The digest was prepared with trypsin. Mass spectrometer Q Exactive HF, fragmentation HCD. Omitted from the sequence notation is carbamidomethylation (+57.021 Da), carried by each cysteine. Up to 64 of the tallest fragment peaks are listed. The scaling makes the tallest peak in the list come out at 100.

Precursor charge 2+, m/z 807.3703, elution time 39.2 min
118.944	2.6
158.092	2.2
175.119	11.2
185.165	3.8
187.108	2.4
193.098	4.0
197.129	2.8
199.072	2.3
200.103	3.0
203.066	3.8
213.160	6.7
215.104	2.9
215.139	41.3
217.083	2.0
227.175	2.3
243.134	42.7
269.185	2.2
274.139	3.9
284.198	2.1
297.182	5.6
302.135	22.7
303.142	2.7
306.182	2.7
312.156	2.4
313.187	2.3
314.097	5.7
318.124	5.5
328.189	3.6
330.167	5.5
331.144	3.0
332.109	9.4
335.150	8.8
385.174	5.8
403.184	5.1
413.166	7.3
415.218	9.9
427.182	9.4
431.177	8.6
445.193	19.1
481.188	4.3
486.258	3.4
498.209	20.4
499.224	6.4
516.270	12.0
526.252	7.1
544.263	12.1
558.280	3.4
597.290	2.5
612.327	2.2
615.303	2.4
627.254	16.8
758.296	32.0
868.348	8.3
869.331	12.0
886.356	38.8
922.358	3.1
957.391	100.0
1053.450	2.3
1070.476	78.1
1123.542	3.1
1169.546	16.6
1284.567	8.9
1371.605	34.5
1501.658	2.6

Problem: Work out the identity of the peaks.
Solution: y1-NH3 at 158.092 | y1 at 175.119 | VL-CO internal at 185.165 | DV-CO internal at 187.108 | ES-H2O internal at 199.072 | AQ internal at 200.103 | SD internal at 203.066 | VL internal at 213.160 | DV internal at 215.104 | a2 at 215.139 | ES internal at 217.083 | b2 at 243.134 | VLA internal at 284.198 | SDV internal at 302.135 | b3-H2O at 312.156 | LAQ internal at 313.187 | ESD-H2O internal at 314.097 | y2-NH3 at 318.124 | DVL internal at 328.189 | b3 at 330.167 | AQM internal at 331.144 | ESD internal at 332.109 | y2 at 335.150 | SDVL internal at 415.218 | b4-H2O at 427.182 | ESDV internal at 431.177 | b4 at 445.193 | y3-NH3 at 481.188 | y3 at 498.209 | a5 at 516.270 | b5-H2O at 526.252 | b5 at 544.263 | y4 at 627.254 | y5 at 758.296 | y6-H2O at 868.348 | y6-NH3 at 869.331 | y6 at 886.356 | y7 at 957.391 | y8-NH3 at 1053.450 | y8 at 1070.476 | y9 at 1169.546 | y10 at 1284.567 | y11 at 1371.605

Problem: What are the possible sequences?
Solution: LESDVLAQMEYCR, secure, 99%

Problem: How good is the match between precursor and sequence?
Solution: The mass error is +2.2 ppm, as the calculated m/z is 807.3685.

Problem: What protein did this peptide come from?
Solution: Fibrinogen beta chain (A0A8D0Z5X4), residues 216 to 228 (other genes whose proteins hold it: 8).

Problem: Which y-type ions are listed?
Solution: y1, y2, y3, y4, y5, y6, y7, y8, y9, y10 and y11.